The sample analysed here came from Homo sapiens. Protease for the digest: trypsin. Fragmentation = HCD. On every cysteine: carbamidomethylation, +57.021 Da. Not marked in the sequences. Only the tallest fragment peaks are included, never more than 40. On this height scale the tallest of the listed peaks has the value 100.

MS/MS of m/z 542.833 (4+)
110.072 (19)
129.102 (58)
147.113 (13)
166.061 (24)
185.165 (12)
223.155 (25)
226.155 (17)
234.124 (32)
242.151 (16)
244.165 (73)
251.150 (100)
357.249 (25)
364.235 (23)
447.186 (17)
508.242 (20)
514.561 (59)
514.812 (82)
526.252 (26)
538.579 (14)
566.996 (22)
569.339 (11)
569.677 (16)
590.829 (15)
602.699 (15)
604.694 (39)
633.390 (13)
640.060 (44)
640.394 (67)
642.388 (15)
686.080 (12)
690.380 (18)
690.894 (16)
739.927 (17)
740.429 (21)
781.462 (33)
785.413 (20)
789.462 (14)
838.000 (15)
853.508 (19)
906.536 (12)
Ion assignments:
ion	m/z
y(1) +K	147.11
y(2) +P	244.17
y(3) +I	357.25
y(9)²⁺	590.83
y(12)²⁺ +VAK	739.93
y(13)²⁺ +V	789.46
y(14)²⁺ +K	853.51
y(14)³⁺	569.34
y(16)³⁺ +IV	640.06
y(17)⁴⁺ +H	514.56
b(2) +LH	251.15
b(3) +I	364.24
b(15)²⁺	906.54
b(15)³⁺	604.69
b(16)³⁺ +I	642.39
y(1)-H2O	129.10
y(2)-H2O	226.16
a(2)	223.16
parent-NH3⁴⁺	538.58
imm. H	110.07
y(17)⁴⁺ M+1	514.81
y(14)³⁺ M+1	569.68
y(16)³⁺ M+1	640.39
y(12)²⁺ M+1	740.43
Putative peptide: LHIVKVVAKKYRNFDIPK
Probability: 99%
Also possible: none
Formula: C103H170N28O23 | Calculated mass: 2167.2994 Da | Matched intensity: 72% | Cleavages seen: 10 of 17 | From protein: Chloride intracellular channel protein 4 (CLIC4, Q9Y696) | Residues: 195-212 | Precursor neutral mass: 2167.303 Da | Order not fixed by the main ion series: V7-K9, K10-D15